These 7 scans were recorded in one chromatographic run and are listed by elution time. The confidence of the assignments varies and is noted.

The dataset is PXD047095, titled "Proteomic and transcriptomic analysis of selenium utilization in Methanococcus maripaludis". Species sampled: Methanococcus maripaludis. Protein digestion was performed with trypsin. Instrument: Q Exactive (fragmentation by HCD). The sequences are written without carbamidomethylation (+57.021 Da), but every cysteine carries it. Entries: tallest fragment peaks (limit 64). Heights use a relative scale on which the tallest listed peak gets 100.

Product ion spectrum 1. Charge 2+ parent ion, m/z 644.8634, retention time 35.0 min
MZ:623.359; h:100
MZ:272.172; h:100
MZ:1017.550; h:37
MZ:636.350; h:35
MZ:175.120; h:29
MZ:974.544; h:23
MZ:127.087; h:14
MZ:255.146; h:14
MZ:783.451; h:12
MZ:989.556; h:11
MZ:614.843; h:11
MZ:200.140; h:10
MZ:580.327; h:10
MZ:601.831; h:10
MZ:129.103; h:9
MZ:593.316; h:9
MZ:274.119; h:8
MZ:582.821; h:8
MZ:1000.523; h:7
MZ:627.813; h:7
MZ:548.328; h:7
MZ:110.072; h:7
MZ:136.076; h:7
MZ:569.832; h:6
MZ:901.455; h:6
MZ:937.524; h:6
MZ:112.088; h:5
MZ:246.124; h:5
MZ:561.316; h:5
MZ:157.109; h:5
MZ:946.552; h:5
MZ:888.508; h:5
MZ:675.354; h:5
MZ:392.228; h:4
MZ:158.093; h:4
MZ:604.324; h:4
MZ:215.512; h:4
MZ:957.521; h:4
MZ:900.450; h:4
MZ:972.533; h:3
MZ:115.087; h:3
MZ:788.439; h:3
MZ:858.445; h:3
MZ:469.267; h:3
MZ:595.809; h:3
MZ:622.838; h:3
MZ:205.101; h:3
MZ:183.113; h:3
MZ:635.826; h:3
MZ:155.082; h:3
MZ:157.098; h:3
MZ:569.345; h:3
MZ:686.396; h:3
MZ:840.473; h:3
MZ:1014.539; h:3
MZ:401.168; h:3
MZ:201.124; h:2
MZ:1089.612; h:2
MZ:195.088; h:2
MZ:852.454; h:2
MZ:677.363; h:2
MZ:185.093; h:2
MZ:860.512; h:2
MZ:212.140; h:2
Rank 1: RGQK(carb)VYLEPR - 35%
Peak identities: 112.088 [immonium R-NH3]; 136.076 [immonium Y]; 157.109 [y1-H2O]; 158.093 [y1-NH3]; 175.120 [y1]; 255.146 [y2-NH3]; 272.172 [y2]; 636.350 [parent-NH3 2+]; 677.363 [y5]; 860.512 [a7]; 888.508 [b7]; 989.556 [a8]; 1000.523 [b8-NH3]; 1017.550 [b8]

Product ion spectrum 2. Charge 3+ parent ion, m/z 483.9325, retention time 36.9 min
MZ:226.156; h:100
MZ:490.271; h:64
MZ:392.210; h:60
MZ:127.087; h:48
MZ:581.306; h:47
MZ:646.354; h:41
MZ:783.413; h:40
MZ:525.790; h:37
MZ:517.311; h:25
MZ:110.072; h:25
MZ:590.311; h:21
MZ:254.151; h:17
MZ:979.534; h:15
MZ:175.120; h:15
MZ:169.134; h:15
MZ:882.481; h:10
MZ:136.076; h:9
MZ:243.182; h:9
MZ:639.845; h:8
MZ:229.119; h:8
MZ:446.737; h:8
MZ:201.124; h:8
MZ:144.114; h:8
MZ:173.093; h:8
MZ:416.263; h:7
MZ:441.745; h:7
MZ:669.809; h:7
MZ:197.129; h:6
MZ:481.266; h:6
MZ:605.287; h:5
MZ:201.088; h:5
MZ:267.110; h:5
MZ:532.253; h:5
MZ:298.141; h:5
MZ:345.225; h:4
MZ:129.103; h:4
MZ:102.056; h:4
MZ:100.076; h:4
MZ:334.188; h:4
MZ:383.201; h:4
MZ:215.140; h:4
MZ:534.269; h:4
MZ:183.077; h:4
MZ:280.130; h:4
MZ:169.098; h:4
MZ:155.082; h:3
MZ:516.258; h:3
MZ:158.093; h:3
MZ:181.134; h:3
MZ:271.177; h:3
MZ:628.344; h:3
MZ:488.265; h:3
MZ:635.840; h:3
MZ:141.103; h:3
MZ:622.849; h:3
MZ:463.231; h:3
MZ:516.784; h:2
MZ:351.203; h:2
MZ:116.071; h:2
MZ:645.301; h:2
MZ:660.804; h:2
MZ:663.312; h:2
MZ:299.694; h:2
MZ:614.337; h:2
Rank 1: K(carb)VEAPVHETAGLR - 90%
Monoisotopic mass: 1448.7736 Da; Matched intensity: 77%; Backbone bonds with an ion: 11 of 12; Protein: Dihydroxy-acid dehydratase (ilvD, Q6M0F3)
Peak identities: 102.056 [immonium E]; 110.072 [immonium H]; 127.087 [b2-H2O 2+]; 141.103 [int. AP-CO]; 144.114 [a1]; 155.082 [int. TA-H2O]; 158.093 [y1-NH3]; 169.098 [int. AP]; 169.134 [int. PV-CO]; 173.093 [int. TA]; 175.120 [y1]; 183.077 [int. EA-H2O]; 197.129 [int. PV]; 201.088 [int. EA]; 201.124 [int. VE-CO]; 229.119 [int. VE]; 243.182 [a2]; 254.151 [b2-NH3]; 267.110 [int. HE]; 271.177 [b2]; 280.130 [int. EAP-H2O]; 298.141 [int. EAP]; 334.188 [int. PVH]; 345.225 [y3]; 383.201 [y7-H2O 2+]; 392.210 [y7 2+]; 416.263 [y4]; 441.745 [y8 2+]; 463.231 [int. PVHE]; 481.266 [y9-H2O 2+]; 490.271 [y9 2+]; 516.784 [y10-H2O 2+]; 517.311 [y5]; 525.790 [y10 2+]; 581.306 [y11-H2O 2+]; 590.311 [y11 2+]; 628.344 [y6-H2O]; 639.845 [y12 2+]; 646.354 [y6]; 783.413 [y7]; 882.481 [y8]; 979.534 [y9]

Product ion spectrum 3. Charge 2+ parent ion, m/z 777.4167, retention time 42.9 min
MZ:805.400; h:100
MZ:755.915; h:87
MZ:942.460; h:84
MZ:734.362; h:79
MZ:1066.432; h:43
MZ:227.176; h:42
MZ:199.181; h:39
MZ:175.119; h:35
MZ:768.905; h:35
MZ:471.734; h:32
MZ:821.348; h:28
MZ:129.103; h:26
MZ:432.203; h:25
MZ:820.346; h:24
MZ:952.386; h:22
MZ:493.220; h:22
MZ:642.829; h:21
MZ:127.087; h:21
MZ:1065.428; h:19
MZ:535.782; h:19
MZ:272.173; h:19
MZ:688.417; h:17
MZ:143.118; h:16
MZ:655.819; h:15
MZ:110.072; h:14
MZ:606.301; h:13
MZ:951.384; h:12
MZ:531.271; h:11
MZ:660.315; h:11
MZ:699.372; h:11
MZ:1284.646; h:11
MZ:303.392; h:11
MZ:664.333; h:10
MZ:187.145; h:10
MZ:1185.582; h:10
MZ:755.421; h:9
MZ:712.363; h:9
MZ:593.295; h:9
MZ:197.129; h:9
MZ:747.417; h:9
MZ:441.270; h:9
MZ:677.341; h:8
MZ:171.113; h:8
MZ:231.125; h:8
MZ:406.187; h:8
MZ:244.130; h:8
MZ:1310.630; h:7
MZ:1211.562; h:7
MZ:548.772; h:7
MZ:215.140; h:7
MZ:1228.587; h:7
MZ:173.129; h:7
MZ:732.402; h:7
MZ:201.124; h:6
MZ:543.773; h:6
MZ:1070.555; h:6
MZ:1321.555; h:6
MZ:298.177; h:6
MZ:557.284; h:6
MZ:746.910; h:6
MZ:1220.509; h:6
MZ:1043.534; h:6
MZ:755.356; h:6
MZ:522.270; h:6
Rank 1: unassigned

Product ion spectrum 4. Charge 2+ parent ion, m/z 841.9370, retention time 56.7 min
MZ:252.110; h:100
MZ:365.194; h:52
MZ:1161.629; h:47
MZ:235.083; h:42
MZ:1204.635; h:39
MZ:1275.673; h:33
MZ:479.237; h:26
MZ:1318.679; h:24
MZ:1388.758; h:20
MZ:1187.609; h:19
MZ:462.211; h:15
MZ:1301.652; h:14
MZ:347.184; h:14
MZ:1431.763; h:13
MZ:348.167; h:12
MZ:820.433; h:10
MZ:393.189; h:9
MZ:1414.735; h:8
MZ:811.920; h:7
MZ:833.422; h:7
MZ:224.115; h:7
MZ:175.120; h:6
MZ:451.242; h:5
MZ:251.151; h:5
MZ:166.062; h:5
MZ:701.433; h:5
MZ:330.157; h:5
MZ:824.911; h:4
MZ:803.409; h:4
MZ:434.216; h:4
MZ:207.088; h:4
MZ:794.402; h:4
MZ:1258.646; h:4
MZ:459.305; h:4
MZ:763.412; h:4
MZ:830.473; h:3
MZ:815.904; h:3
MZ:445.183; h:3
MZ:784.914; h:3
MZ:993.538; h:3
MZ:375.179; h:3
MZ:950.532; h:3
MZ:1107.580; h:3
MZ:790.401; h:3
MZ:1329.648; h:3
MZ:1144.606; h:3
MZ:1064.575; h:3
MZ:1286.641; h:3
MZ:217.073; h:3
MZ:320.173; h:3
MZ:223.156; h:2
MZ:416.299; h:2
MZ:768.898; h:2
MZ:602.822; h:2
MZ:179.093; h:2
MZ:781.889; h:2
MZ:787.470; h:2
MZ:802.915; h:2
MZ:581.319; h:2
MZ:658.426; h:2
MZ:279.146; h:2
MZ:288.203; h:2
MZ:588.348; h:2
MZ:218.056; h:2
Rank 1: NHLNPNYELEK(carb)LR - 85%
Monoisotopic mass: 1681.8536 Da; Matched intensity: 67%; Backbone bonds with an ion: 12 of 12
Peak identities: 175.120 [y1]; 223.156 [int. HL-CO]; 224.115 [a2]; 235.083 [b2-NH3]; 251.151 [int. HL]; 252.110 [b2]; 288.203 [y2]; 347.184 [b3-H2O]; 348.167 [b3-NH3]; 365.194 [b3]; 451.242 [a4]; 459.305 [y3]; 462.211 [b4-NH3]; 479.237 [b4]; 588.348 [y4]; 602.822 [y9 2+]; 701.433 [y5]; 784.914 [y12 2+]; 830.473 [y6]; 833.422 [parent-NH3 2+]; 993.538 [y7]; 1107.580 [y8]; 1187.609 [y9-NH3]; 1204.635 [y9]; 1301.652 [y10-NH3]; 1318.679 [y10]; 1414.735 [y11-NH3]; 1431.763 [y11]

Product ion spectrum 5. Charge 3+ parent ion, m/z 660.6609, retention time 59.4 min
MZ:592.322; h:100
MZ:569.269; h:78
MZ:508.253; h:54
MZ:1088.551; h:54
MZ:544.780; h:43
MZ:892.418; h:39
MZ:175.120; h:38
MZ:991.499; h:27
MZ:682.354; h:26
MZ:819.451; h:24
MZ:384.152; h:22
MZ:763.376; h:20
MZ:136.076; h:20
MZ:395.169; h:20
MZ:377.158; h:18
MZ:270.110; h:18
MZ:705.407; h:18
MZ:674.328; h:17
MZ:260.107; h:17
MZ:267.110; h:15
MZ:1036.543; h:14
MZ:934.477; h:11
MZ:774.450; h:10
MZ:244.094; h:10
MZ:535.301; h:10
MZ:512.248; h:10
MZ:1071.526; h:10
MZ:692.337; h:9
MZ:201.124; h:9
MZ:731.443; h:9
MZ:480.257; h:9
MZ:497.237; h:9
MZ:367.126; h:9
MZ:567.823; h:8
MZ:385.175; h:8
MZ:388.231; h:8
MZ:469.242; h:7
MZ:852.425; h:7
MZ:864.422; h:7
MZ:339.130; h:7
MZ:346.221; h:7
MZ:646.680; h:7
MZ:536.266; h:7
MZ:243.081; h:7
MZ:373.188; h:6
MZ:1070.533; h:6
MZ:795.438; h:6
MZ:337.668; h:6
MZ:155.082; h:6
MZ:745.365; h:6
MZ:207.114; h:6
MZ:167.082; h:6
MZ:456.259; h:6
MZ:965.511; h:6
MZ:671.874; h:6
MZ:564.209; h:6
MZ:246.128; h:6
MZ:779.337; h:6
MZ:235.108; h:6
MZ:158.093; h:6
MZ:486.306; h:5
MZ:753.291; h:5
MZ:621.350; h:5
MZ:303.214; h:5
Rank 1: HEQLPSAEPGDNIGFNVR - 99%
Monoisotopic mass: 1978.9497 Da; Matched intensity: 65%; Backbone bonds with an ion: 14 of 17; Protein: Elongation factor 1-alpha (tuf, Q6LXI1)
Peak identities: 155.082 [int. PG]; 158.093 [y1-NH3]; 175.120 [y1]; 267.110 [b2]; 270.110 [int. PGD]; 337.668 [b6-H2O 2+]; 373.188 [b7-H2O 2+]; 377.158 [b3-H2O]; 384.152 [int. PGDN]; 385.175 [int. PSAE]; 388.231 [y3]; 395.169 [b3]; 480.257 [a4]; 497.237 [int. PGDNI]; 508.253 [b4]; 535.301 [y4]; 536.266 [y10-NH3 2+]; 544.780 [y10 2+]; 592.322 [y5]; 674.328 [b6-H2O]; 692.337 [b6]; 705.407 [y6]; 745.365 [b7-H2O]; 763.376 [b7]; 819.451 [y7]; 864.422 [a8]; 892.418 [b8]; 934.477 [y8]; 991.499 [y9]; 1070.533 [y10-H2O]; 1071.526 [y10-NH3]; 1088.551 [y10]

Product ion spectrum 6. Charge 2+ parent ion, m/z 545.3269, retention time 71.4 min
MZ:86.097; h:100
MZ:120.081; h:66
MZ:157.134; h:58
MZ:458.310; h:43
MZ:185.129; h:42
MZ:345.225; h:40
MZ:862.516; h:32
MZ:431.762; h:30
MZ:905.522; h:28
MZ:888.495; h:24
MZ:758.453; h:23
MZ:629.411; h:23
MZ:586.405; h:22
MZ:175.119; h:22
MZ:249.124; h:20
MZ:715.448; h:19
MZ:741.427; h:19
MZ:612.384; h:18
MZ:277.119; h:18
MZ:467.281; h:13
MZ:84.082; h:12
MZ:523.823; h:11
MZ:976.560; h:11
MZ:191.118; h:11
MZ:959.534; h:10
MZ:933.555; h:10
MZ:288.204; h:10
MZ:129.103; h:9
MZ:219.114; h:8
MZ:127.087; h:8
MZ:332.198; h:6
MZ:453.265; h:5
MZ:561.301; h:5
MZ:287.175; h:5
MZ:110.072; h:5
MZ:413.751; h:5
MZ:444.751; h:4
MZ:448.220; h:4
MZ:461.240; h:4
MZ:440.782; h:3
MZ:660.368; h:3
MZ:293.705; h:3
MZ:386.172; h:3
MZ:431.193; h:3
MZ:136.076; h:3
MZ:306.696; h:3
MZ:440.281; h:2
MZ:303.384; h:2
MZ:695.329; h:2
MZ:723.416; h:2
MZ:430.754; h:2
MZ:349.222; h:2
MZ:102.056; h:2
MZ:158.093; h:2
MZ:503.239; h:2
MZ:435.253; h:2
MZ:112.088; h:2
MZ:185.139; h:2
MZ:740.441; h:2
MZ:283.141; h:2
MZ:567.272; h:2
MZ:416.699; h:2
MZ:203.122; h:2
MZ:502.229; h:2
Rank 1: LAFEK(carb)LGLR - 90%
Monoisotopic mass: 1088.6342 Da; Matched intensity: 74%; Backbone bonds with an ion: 8 of 8; Protein: Formate-dependent phosphoribosylglycinamide formyltransferase (purT, Q6M0Z5)
Peak identities: 86.097 [immonium L/I]; 102.056 [immonium E]; 112.088 [immonium R-NH3]; 120.081 [immonium F]; 157.134 [a2]; 158.093 [y1-NH3]; 175.119 [y1]; 185.129 [b2]; 191.118 [int. AF-CO]; 219.114 [int. AF]; 249.124 [int. FE-CO]; 277.119 [int. FE]; 288.204 [y2]; 306.696 [y5-NH3 2+]; 332.198 [b3]; 345.225 [y3]; 444.751 [y7-NH3 2+]; 448.220 [int. FEK(carb)]; 453.265 [y7 2+]; 458.310 [y4]; 461.240 [b4]; 561.301 [int. FEK(carb)L]; 612.384 [y5-NH3]; 629.411 [y5]; 740.441 [y6-H2O]; 741.427 [y6-NH3]; 758.453 [y6]; 888.495 [y7-NH3]; 905.522 [y7]; 959.534 [y8-NH3]; 976.560 [y8]

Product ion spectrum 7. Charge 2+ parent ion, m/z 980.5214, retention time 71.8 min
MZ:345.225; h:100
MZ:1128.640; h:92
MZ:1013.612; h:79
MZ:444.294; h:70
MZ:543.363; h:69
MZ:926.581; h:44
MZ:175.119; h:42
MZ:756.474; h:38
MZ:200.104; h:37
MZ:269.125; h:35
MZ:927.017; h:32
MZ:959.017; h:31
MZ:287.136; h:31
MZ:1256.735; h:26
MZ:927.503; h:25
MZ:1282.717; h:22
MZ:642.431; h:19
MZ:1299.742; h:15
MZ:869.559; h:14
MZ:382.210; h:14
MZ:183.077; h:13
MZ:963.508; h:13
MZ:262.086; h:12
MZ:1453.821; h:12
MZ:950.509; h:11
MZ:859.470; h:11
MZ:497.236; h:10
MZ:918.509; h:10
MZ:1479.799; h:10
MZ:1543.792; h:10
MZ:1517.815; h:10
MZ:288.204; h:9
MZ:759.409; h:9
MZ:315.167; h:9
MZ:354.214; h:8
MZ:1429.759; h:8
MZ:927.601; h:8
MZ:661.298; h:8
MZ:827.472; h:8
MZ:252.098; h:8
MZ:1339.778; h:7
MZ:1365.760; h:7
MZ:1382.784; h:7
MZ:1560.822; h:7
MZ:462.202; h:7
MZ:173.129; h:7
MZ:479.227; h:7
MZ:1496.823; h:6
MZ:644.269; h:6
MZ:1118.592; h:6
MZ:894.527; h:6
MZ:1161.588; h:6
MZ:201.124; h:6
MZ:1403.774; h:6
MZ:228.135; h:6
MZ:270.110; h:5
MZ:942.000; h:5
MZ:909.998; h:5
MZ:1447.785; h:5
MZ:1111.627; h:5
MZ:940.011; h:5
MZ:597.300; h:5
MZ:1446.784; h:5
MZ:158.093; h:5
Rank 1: AQSLNM(ox)K(carb)DSGLNVVVGLR - 90%
Monoisotopic mass: 1959.0208 Da; Matched intensity: 75%; Backbone bonds with an ion: 16 of 17; Protein: Ketol-acid reductoisomerase (NADP(+)) (ilvC, Q6LZH4)
Peak identities: 158.093 [y1-NH3]; 173.129 [int. SL-CO]; 175.119 [y1]; 183.077 [b2-NH3]; 200.104 [b2]; 201.124 [int. SL]; 228.135 [int. LN]; 262.086 [int. NM(ox)]; 269.125 [b3-H2O]; 270.110 [b3-NH3]; 287.136 [b3]; 288.204 [y2]; 315.167 [int. SLN]; 345.225 [y3]; 382.210 [b4-H2O]; 444.294 [y4]; 462.202 [int. SLNM(ox)]; 497.236 [b5-NH3]; 543.363 [y5]; 597.300 [b6-CH4SO]; 642.431 [y6]; 644.269 [b6-NH3]; 661.298 [b6]; 756.474 [y7]; 869.559 [y8]; 926.581 [y9]; 1013.612 [y10]; 1128.640 [y11]; 1282.717 [y12-NH3]; 1299.742 [y12]; 1382.784 [y13-CH4SO]; 1429.759 [y13-NH3]; 1446.784 [y13]; 1447.785 [y13 13C]; 1496.823 [y14-CH4SO]; 1543.792 [y14-NH3]; 1560.822 [y14]